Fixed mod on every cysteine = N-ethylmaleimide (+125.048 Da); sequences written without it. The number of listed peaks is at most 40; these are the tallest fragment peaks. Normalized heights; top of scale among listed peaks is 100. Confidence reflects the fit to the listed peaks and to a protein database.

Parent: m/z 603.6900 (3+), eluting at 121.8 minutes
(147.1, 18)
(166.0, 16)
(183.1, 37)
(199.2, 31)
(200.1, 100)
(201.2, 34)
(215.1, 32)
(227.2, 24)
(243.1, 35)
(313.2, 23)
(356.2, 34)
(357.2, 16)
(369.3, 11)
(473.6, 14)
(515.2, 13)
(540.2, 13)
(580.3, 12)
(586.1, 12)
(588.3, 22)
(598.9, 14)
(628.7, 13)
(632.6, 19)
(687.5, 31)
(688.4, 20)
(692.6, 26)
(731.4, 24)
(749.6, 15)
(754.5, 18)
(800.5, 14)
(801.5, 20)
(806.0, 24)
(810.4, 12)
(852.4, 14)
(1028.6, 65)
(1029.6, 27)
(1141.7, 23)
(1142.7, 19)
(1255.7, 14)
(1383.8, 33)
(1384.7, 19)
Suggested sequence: AQIIELLCIVEALKK
Reliability: firm, 99%
Not ruled out: none
PTMs: only the fixed ones
Error: +0.0 ppm
Cleavages seen: 10 of 14
Protein: CD2-associated protein (CD2AP, Q9Y5K6)
Position in protein: 588-602
Taxon: Homo sapiens
Precursor neutral mass: 1808.048 Da
Residues whose order the peaks leave open: E5-L6, E11-K14
Assigned peaks:
mz,ion
147.1,y1
183.1,b2-NH3
200.1,b2
313.2,b3
515.2,y8++
580.3,y14+++
588.3,y5
687.5,y6
692.6,y11++
800.5,y7
1028.6,y8
1029.6,y8 isotope
1141.7,y9
1142.7,y9 isotope
1383.8,y11
1384.7,y11 isotope

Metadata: The study covers Homo sapiens and Mus musculus. Sample details: extract: in-gel tryptic digest. Proteins were cut into peptides with trypsin. Acquisition: HCD on Orbitrap Fusion Lumos. Expect fragment mass errors of up to 0.5 m/z.